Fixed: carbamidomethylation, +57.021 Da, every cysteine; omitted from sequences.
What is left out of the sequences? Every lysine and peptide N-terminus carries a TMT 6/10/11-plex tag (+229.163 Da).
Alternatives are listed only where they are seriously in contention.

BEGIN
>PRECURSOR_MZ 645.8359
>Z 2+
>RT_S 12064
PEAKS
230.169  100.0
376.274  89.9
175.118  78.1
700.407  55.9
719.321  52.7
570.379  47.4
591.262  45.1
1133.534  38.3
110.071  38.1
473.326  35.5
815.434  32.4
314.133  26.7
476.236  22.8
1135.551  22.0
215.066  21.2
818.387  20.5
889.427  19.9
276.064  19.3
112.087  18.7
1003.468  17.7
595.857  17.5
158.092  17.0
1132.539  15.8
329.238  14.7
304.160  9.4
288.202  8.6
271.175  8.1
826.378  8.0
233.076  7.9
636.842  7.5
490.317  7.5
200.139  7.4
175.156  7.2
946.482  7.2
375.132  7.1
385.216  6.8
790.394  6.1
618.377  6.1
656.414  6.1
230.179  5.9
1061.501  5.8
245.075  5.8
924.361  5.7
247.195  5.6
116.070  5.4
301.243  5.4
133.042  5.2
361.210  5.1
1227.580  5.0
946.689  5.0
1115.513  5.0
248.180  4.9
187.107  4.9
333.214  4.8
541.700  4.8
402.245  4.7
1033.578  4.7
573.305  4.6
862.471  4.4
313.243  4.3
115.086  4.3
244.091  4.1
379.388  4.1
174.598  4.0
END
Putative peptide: MDDQVANIR
ID confidence: 0.99
Modified residues: only the fixed ones | Calculated monoisotopic mass: 1289.6601 Da | Matched intensity: 48% | Backbone bonds with an ion: 8 of 8 | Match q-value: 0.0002 | Protein: Guanylate kinase 1 (CHLRE_08g377350v5, A0A2K3DHS7) | Location: 750-758 | Taxon: Chlamydomonas reinhardtii | Neutral mass: 1289.657 Da
Ions assigned:
m/z 230.169: whole tag
m/z 175.118: y(1)
m/z 700.407: y(6)
m/z 719.321: b(4)
m/z 591.262: b(3)
m/z 815.434: y(7)
m/z 476.236: b(2)
m/z 818.387: b(5)
m/z 889.427: b(6)
m/z 112.087: imm R-NH3
m/z 1003.468: b(7)
m/z 158.092: y(1)-NH3
m/z 288.202: y(2)
m/z 271.175: y(2)-NH3
m/z 385.216: y(3)-NH3
m/z 790.394: a(5)
m/z 361.210: b(1)
m/z 333.214: a(1)
m/z 402.245: y(3)

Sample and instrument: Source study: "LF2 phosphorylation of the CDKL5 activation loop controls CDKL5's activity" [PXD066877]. Origin (species): Chlamydomonas reinhardtii. The sample: method: TMT 6-plex, Q Exactive Plus. Protein cleavage by trypsin. MS2 fragmentation method: HCD.